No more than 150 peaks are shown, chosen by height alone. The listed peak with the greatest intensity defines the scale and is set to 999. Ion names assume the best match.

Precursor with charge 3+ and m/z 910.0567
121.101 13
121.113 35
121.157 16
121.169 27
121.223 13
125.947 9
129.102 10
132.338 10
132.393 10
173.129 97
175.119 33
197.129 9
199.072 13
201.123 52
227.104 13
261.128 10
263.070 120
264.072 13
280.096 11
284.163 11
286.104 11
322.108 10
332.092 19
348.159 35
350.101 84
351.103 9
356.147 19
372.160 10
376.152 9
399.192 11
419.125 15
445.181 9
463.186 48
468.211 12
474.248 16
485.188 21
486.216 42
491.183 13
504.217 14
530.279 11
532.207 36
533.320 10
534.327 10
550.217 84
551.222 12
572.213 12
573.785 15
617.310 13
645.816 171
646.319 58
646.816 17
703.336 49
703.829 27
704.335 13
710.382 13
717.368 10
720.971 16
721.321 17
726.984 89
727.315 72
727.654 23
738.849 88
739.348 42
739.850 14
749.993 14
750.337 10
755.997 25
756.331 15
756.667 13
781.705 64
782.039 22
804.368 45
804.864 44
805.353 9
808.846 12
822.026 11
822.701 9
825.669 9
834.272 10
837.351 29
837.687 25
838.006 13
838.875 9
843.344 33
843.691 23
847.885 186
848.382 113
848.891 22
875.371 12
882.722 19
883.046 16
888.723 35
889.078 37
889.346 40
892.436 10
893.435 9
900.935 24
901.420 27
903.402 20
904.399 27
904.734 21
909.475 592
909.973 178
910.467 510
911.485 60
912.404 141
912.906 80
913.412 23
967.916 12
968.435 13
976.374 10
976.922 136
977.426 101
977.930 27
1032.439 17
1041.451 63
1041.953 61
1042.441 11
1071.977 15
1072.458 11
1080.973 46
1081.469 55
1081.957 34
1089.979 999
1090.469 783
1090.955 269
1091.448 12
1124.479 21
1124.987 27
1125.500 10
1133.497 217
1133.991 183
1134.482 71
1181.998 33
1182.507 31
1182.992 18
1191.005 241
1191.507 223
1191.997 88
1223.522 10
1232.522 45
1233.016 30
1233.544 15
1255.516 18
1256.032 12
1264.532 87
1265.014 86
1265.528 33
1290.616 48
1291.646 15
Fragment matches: 175.119 y1, 474.248 y4, 530.279 y10^2, 573.785 y11^2, 617.310 y12^2, 1290.616 y13, 645.816 y13^2, 703.336 y14^2, 738.849 y15^2, 804.368 y16^2, 847.885 y17^2, 912.404 y18^2, 976.922 y19^2, 1041.451 y20^2, 1089.979 y21^2, 1133.497 y22^2, 1191.005 y23^2, 1264.532 y24^2, 201.123 b2, 348.159 b3, 463.186 b4, 550.217 b5, 710.382 y6-NH3, 838.875 y17-H2O^2, 903.402 y18-H2O^2, 967.916 y19-H2O^2, 1032.439 y20-H2O^2, 1080.973 y21-H2O^2, 1124.479 y22-H2O^2, 1181.998 y23-H2O^2, 1232.522 y24-CH4SO^2, 1255.516 y24-H2O^2, 284.163 b3-CH4SO, 445.181 b4-H2O, 532.207 b5-H2O, 173.129 a2, 888.723 p-CH4SO^3, 227.104 internal PE, 261.128 internal LM(+15.99), 263.070 internal M(+15.99)D, 332.092 internal M(+15.99)DS-H2O, 350.101 internal M(+15.99)DS, 356.147 internal PEE, 376.152 internal LM(+15.99)D, 485.188 internal PEEE, 264.072 internal M(+15.99)D iso1, 351.103 internal M(+15.99)DS iso1, 551.222 b5 iso1, 646.319 y13^2 iso1, 646.816 y13^2 iso2, 739.348 y15^2 iso1, 739.850 y15^2 iso2, 804.864 y16^2 iso1, 848.382 y17^2 iso1, 848.891 y17^2 iso2, 912.906 y18^2 iso1, 913.412 y18^2 iso2, 977.426 y19^2 iso1, 977.930 y19^2 iso2, 1041.953 y20^2 iso1, 1081.469 y21-H2O^2 iso1, 1124.987 y22-H2O^2 iso1, 1133.991 y22^2 iso1, 1182.507 y23-H2O^2 iso1, 1191.507 y23^2 iso1, 1233.016 y24-CH4SO^2 iso1
Likeliest peptide: SLM(+15.99)DSPEEESMADGSSSSSAPRPAMR (prob. 99%)
Chemical formula: C106H174N32O46S3 | Monoisotopic mass: 2727.1422 Da | Error: +2.2 ppm | Explained intensity: 54% | Cleavages seen: 17 of 25 | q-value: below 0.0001 | From protein: Uncharacterized protein (Amuc_1910, B2UNK8) | Precursor neutral mass: 2727.148 Da | Order taken from the database: S1-L2, S17-R22, P23-M25

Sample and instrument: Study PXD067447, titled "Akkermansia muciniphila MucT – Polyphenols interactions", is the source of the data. The biological material was derived from Akkermansia muciniphila ATCC BAA-835. Sample details: strain: MucT (ATCC BAA-835); material: cells; medium: basal medium; treatment: vehicle control; time: 12 h. Digestion was done with trypsin. Fragmentation was carried out by HCD, with Orbitrap Exploris 480 as the instrument.